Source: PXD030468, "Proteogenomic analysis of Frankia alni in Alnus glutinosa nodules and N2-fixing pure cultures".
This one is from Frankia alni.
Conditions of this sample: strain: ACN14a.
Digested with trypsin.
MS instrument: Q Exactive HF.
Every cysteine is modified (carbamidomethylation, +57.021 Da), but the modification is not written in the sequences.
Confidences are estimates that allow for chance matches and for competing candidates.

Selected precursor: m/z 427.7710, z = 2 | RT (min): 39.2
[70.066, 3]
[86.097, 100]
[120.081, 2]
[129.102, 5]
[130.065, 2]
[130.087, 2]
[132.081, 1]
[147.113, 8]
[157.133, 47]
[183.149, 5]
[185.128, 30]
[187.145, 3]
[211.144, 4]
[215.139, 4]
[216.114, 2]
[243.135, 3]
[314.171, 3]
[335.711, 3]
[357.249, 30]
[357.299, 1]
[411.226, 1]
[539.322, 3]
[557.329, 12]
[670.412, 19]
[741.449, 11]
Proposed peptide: LALEAPIK, probability 0.95
Elemental formula: C40H71N9O11
Monoisotopic mass: 853.5273 Da
Bonds covered: 5 of 7
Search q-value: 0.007
Neutral mass: 853.527 Da
Order taken from the database: E4-A5, P6-I7
Fragment matches: 147.113 is y1, 357.249 is y3, 557.329 is y5, 670.412 is y6, 335.711 is y6++, 741.449 is y7, 185.128 is b2, 129.102 is y1-H2O, 130.087 is y1-NH3, 539.322 is y5-H2O, 157.133 is a2, 183.149 is PI-CO internal, 211.144 is PI internal, 215.139 is LE-CO internal, 243.135 is LE internal, 314.171 is ALE internal, 411.226 is LEAP internal, 70.066 is imm(P), 86.097 is imm(L/I)